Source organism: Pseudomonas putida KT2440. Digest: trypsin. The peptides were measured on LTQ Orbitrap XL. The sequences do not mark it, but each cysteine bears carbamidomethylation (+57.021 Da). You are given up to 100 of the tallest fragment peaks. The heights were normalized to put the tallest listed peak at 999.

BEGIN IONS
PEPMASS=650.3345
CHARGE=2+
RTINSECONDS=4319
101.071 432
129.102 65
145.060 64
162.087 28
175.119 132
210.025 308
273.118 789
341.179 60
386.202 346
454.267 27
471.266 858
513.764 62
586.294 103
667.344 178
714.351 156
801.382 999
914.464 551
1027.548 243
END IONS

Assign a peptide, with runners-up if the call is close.
SGQLLSQDPAQR
Confidence: 99%
Lower-ranked matches: none

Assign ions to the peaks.
  101.071 immonium Q
  145.060 b2
  175.119 y1
  273.118 b3
  386.202 b4
  471.266 y4
  586.294 y5
  714.351 y6
  801.382 y7
  914.464 y8
  1027.548 y9

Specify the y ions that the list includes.
y1, y4, y5, y6, y7, y8 and y9.

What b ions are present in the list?
b2, b3 and b4.